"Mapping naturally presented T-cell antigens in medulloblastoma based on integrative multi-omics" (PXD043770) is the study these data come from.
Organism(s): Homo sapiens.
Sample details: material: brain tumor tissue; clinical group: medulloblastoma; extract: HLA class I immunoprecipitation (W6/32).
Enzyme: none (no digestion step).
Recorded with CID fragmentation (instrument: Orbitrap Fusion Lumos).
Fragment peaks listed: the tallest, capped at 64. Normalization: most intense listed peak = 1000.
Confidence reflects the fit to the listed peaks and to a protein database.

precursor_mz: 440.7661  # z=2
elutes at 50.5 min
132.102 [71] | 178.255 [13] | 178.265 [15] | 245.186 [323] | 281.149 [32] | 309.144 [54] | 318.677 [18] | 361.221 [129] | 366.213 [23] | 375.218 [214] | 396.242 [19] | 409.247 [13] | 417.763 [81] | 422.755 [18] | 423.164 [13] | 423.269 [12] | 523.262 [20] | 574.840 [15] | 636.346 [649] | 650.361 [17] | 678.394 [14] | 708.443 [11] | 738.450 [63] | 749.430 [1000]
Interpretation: AAGSHVIIL
Match confidence: 0.98
Other contenders: none
Elemental formula: C40H69N11O11 | Mass error: -0.2 ppm | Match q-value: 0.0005 | Species: Homo sapiens | Observed mass: 879.518 Da | Order not fixed by the main ion series: G3-V6
Annotated peaks: 749.430 [b8+] | 636.346 [b7+] | 245.186 [y2+] | 375.218 [b8++] | 132.102 [y1+] | 738.450 [y7+] | 366.213 [b8-H2O++] | 523.262 [b6+] | 396.242 [y8-H2O++] | 318.677 [b7++]